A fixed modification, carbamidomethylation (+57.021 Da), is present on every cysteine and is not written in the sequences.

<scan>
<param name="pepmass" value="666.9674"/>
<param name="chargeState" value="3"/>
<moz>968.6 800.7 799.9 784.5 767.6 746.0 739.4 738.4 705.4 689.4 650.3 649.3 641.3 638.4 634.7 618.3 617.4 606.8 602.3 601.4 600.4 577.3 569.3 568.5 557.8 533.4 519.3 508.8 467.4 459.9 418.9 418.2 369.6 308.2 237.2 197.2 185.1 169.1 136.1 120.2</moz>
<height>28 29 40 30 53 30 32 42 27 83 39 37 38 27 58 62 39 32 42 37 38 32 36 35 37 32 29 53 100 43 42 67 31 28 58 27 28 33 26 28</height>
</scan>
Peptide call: VHAYFAPVT(+79.97)PPPSVGGS(+79.97)R (0.50); alternatively VHAYFAPVT(+79.97)PPPS(+79.97)VGGSR (0.45)
Source protein: F-box/LRR-repeat protein 20 (FBXL20, Q96IG2)
Residues: 409-426
Explained peaks, assuming the first: 467.4 y9++ | 557.8 y10++ +T(+79.97) | 237.2 b2 +VH | 308.2 b3 +A | 618.3 b5 +YF | 689.4 b6 +A | 800.7 b15++ | 641.3 y7-H3PO4 | 738.4 y8-H3PO4 | 968.6 b9-H3PO4 | 634.7 prec-H3PO4+++ | 120.2 Imm-F | 136.1 Imm-Y

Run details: Taxon: Homo sapiens. The study tests whether targeted parallel reaction monitoring (PRM) can determine phosphorylation ratios of selected phosphosites (AHNAK, CAMK2D, EIF4B, EGFR) in formalin-fixed paraffin-embedded (FFPE) tissue as well as in fresh frozen (FF) tissue. Normal brain and glioblastoma tissues were processed in parallel as FF and FFPE, with stable isotope labelled peptide spikes and repeated processing and injections to assess reproducibility. Recorded for this sample: material: fresh frozen brain tissue; clinical group: normal brain. The spectra were recorded on Orbitrap Fusion Lumos. Fragments were measured at unit resolution, so match them within 0.5 m/z.